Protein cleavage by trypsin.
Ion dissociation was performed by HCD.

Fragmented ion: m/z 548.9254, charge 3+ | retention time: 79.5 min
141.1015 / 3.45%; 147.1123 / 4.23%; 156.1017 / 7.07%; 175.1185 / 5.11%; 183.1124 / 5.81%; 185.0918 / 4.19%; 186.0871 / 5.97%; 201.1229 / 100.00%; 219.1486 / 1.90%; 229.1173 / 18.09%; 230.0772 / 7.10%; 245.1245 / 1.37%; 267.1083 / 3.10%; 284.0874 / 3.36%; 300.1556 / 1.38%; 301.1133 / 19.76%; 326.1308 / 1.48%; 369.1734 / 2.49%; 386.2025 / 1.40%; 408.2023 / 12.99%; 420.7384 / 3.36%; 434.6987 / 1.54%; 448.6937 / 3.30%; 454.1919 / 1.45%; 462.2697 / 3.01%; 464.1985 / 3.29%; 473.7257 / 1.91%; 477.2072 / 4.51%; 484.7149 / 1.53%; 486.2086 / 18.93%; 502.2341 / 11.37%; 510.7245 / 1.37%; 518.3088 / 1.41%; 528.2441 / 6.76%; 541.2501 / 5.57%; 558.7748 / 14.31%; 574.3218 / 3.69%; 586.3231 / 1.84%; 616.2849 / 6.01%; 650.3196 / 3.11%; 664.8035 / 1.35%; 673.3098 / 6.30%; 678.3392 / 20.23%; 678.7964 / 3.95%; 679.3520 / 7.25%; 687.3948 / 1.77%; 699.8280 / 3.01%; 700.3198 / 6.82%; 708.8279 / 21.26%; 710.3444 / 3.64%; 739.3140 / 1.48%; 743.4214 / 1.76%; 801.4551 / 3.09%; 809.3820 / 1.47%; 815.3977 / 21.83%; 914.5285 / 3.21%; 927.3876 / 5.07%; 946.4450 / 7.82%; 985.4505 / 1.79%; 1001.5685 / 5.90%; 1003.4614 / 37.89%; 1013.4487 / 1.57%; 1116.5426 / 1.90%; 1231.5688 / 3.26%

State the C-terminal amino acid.
R, arginine.

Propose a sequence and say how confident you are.
DIANDIGMHESTVSR 99%

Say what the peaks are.
175.1185 = y1, 186.0871 = int(AN), 201.1229 = a2, 229.1173 = b2, 230.0772 = int(ND), 245.1245 = y2-NH3, 267.1083 = int(HE), 300.1556 = b3, 301.1133 = int(AND), 408.2023 = y7^2, 462.2697 = y4, 473.7257 = y8^2, 502.2341 = y9^2, 558.7748 = y10^2, 616.2849 = y11^2, 673.3098 = y12^2, 678.3392 = y6, 699.8280 = y13-H2O^2, 700.3198 = y13-NH3^2, 708.8279 = y13^2, 815.3977 = y7, 946.4450 = y8, 985.4505 = y9-H2O, 1003.4614 = y9, 1116.5426 = y10, 1231.5688 = y11

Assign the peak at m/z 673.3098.
For m/z 673.3098, the assignment is y12^2: the last 12 residues (NDIGMHESTVSR), charge 2+.

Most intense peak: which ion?
Peak at m/z 201.1229, assigned a2: the first 2 residues (DI), charge 1+, minus CO.